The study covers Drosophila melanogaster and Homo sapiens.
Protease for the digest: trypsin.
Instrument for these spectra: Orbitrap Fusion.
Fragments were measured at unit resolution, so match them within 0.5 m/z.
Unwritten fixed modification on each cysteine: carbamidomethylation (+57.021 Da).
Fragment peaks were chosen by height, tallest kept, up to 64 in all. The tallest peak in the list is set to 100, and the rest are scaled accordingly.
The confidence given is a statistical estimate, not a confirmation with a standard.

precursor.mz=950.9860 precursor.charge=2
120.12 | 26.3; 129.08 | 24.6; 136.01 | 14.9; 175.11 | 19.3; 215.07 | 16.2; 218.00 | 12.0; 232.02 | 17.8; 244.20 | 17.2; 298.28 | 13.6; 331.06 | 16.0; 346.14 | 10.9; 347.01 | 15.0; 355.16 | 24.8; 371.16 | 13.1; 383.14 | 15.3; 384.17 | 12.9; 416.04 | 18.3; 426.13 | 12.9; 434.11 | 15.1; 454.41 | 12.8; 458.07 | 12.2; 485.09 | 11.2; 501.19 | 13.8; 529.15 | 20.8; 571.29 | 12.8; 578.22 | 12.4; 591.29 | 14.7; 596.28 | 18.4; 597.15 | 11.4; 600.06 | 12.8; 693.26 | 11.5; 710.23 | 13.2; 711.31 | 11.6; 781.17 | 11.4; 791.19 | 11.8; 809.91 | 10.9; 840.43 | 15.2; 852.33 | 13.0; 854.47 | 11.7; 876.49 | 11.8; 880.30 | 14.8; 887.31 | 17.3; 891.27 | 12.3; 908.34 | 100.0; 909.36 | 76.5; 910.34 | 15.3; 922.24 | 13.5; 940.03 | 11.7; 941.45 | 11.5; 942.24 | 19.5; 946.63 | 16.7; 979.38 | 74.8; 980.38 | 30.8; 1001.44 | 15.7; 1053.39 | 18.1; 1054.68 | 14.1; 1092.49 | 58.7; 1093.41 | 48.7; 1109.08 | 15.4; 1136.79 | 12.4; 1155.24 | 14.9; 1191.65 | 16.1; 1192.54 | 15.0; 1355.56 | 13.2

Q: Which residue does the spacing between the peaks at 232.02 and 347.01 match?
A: Here the gap is 114.99, a match for aspartate (D) with its residue mass of 115.03.

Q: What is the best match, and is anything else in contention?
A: ACDSIYVLAPLFNYVR [99%]

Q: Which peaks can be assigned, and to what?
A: 175.11 (y1); 908.34 (y7); 979.38 (y8); 1092.49 (y9); 1191.65 (y10); 596.28 (y10++); 232.02 (b2); 347.01 (b3); 434.11 (b4); 710.23 (b6); 922.24 (b8); 416.04 (b4-H2O); 529.15 (b5-H2O); 791.19 (b7-H2O); 781.17 (a7); 120.12 (immonium F); 136.01 (immonium Y); 980.38 (y8 13C); 1093.41 (y9 13C); 1192.54 (y10 13C)